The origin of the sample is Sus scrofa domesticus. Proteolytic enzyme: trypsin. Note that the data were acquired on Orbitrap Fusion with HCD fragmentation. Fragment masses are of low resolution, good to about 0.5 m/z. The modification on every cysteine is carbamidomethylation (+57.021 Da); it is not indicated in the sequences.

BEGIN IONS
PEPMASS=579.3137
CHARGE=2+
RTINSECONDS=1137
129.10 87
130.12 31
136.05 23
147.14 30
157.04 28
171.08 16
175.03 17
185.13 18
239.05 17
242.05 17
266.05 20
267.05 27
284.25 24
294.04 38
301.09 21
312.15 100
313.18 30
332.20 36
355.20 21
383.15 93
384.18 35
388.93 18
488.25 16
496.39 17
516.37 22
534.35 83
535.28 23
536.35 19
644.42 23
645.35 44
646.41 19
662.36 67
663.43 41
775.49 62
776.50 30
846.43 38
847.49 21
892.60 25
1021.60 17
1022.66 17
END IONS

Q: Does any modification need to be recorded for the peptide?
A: Yes. Present: cyclisation to pyroglutamate on the N-terminus.

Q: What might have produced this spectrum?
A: [Gln->pyro-Glu]-QSLAIQSDGKK
How sure: 99%

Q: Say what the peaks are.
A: 147.14 -> y1; 332.20 -> y3; 534.35 -> y5; 662.36 -> y6; 775.49 -> y7; 846.43 -> y8; 312.15 -> b3; 383.15 -> b4; 496.39 -> b5; 129.10 -> y1-H2O; 516.37 -> y5-H2O; 644.42 -> y6-H2O; 645.35 -> y6-NH3; 171.08 -> a2; 284.25 -> a3; 355.20 -> a4; 535.28 -> y5 M+1; 646.41 -> y6-NH3 M+1; 776.50 -> y7 M+1; 847.49 -> y8 M+1